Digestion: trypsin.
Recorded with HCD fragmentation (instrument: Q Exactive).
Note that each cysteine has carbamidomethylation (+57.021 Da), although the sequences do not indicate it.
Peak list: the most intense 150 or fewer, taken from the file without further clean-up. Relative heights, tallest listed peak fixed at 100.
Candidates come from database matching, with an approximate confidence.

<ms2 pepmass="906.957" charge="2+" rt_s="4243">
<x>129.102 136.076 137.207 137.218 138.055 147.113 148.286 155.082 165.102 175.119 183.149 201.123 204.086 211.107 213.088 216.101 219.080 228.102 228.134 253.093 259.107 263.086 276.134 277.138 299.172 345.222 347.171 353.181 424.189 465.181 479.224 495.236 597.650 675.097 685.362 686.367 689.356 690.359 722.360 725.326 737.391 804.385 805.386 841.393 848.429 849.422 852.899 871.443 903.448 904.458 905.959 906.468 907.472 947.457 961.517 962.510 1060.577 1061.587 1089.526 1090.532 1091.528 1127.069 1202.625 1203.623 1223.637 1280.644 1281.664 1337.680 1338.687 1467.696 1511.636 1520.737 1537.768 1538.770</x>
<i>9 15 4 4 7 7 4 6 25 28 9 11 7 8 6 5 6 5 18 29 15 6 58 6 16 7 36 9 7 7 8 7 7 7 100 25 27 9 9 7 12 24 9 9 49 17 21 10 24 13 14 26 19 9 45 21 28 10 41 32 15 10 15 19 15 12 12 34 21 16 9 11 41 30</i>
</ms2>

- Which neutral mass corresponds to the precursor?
  1811.899 Da, found by subtracting 1.00728 from the m/z and multiplying the difference by 2.

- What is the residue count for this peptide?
  The peptide is 16 residues long.

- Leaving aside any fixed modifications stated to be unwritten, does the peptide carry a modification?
  The answer is no.

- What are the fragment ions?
  685.362 -> y(6) | 276.134 -> b(2) | 848.429 -> y(7) | 961.517 -> y(8) | 1537.768 -> y(14) | 347.171 -> b(3) | 1337.680 -> y(12) | 1538.770 -> y(14) M+1 | 1060.577 -> y(9) | 175.119 -> y(1) | 686.367 -> y(6) M+1 | 1338.687 -> y(12) M+1 | 299.172 -> int(QIG) | 136.076 -> imm Y | 259.107 -> b(2)-NH3 | 1223.637 -> y(10) | 1520.737 -> y(14)-NH3 | 1061.587 -> y(9) M+1 | 947.457 -> b(9)-H2O | 277.138 -> b(2) M+1

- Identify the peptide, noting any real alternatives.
  1. FQAEGGYVLYPQIGDR	0.99

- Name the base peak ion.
  Peak m/z 685.362 -> y(6): the last 6 residues (PQIGDR), charge 1+.

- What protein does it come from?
  Ephrin-B3 (Efnb3, O35393), residues 42 to 57.